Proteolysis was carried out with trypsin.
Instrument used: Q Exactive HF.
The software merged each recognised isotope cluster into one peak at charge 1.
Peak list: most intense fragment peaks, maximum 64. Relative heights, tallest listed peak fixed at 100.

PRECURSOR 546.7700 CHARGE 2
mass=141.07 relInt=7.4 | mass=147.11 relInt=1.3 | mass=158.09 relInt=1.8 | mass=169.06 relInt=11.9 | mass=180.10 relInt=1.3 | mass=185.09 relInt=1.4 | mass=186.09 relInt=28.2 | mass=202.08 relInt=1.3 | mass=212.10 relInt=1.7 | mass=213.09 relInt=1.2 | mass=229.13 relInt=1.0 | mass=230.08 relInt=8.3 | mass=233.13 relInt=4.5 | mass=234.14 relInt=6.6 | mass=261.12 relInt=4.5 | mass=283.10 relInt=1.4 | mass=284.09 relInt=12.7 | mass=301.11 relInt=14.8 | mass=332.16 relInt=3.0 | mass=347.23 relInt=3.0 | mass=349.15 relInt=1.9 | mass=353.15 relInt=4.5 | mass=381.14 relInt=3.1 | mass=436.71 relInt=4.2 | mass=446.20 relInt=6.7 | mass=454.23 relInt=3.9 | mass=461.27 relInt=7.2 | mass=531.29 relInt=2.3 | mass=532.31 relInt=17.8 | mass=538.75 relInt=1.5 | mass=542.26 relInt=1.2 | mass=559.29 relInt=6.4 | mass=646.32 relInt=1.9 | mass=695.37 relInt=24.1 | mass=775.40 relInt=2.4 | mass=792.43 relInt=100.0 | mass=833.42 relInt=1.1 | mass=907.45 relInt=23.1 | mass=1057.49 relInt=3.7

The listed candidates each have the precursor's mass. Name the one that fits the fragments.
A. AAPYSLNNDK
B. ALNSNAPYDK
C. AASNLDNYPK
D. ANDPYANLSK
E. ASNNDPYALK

The answer is D. Matches among the b and y ions: 1 for A, 1 for B, 1 for C, 11 for D and 1 for E.

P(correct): 99%
Assignments: 147.11 [y1], 158.09 [a2], 169.06 [b2-NH3], 185.09 [internal-DP-CO], 186.09 [b2], 202.08 [internal-ND-CO], 213.09 [internal-DP], 230.08 [internal-ND], 233.13 [internal-PY-CO], 234.14 [y2], 261.12 [internal-PY], 283.10 [b3-H2O], 284.09 [b3-NH3], 301.11 [b3], 332.16 [internal-PYA], 347.23 [y3], 349.15 [internal-YAN], 381.14 [b4-NH3], 446.20 [internal-PYAN], 454.23 [y8^2], 461.27 [y4], 532.31 [y5], 559.29 [internal-PYANL], 646.32 [internal-PYANLS], 695.37 [y6], 775.40 [y7-NH3], 792.43 [y7], 907.45 [y8]